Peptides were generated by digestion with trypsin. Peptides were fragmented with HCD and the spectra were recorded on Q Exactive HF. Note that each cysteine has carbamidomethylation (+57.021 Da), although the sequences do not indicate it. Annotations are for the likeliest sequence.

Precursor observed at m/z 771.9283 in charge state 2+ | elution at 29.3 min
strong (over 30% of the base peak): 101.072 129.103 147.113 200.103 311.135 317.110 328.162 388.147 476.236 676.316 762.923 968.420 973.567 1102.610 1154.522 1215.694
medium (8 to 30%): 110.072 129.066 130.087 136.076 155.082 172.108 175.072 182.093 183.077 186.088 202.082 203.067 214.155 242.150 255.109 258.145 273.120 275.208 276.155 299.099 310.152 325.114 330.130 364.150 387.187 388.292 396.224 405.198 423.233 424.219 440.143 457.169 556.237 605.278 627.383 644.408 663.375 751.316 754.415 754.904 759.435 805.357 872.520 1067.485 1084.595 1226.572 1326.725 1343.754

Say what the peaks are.
y1 +K 147.113; y2 +K 275.208; y3 +L 388.292; y5 +QQ 644.408; y6 +D 759.435; y7 +L 872.520; y8 +T 973.567; y9 +E 1102.610; y10 +I 1215.694; y11 +Q 1343.754; b2 +QA 200.103; b3 +Q 328.162; y1-18 129.103; y1-17 130.087; y5-17 627.383; y9-18 1084.595; y11-17 1326.725; y11-18^2 663.375; b2-18 182.093; b2-17 183.077; b3-18 310.152; b3-17 311.135; b4-18 423.233; b4-17 424.219; a1 101.072; a2 172.108; prec-18^2 762.923; internal QI-28 214.155; internal QI 242.150

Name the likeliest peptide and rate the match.
QAQIETLDQQLKK - 99%
Probable second peptide in the scan: DSNASVYEAEAEEK [z=2] - b2 203.067; y2 276.155; b3 317.110; b4 388.147; y3 405.198; y4 476.236; y5 605.278; y6 676.316; y7 805.357; y8 968.420; y9 1067.485; y10 1154.522